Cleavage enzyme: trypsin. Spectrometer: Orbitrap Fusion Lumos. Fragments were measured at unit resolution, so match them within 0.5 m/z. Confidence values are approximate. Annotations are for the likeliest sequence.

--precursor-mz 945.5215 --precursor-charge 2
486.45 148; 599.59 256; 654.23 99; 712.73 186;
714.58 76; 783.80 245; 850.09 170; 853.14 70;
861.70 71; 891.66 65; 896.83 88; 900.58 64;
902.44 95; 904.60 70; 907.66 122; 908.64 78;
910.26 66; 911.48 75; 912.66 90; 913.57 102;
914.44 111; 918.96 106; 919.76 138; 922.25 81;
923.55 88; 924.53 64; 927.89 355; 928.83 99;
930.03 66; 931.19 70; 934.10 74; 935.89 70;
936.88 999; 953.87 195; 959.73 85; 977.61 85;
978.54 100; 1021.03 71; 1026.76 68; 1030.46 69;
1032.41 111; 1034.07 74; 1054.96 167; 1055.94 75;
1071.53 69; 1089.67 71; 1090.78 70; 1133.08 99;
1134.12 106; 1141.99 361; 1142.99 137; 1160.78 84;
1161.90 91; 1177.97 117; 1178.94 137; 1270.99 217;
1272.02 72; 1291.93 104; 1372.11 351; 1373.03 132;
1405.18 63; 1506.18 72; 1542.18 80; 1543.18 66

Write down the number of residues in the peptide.
Its length is 18 residues.

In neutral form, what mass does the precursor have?
1889.028 Da, which is the difference m/z − 1.00728 multiplied by 2.

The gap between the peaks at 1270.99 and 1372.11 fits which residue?
Spacing 101.12 -> threonine (T), residue mass 101.05.

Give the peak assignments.
486.45: y4, 599.59: y5, 712.73: y6, 783.80: y7, 896.83: y8, 953.87: y9, 1054.96: y10, 1141.99: y11, 1270.99: y12, 1372.11: y13, 1542.18: y15, 853.14: y16(2+), 1178.94: b12, 1291.93: b13, 1405.18: b14, 1506.18: b15, 935.89: y9-H2O, 919.76: b9-H2O, 977.61: b10-NH3, 1089.67: b11-H2O, 1160.78: b12-H2O, 936.88: precursor-H2O(2+), 1055.94: y10+i, 1142.99: y11+i, 1272.02: y12+i, 1373.03: y13+i, 1543.18: y15+i

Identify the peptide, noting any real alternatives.
QGYGLTESTGLALLTLPR
Assignment confidence: 0.99
Next best: n/a

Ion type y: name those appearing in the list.
y4, y5, y6, y7, y8, y9, y10, y11, y12, y13, y15 and y16.

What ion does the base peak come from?
m/z: 936.88 | Ion: precursor-H2O(2+) | Description: the whole peptide after loss of water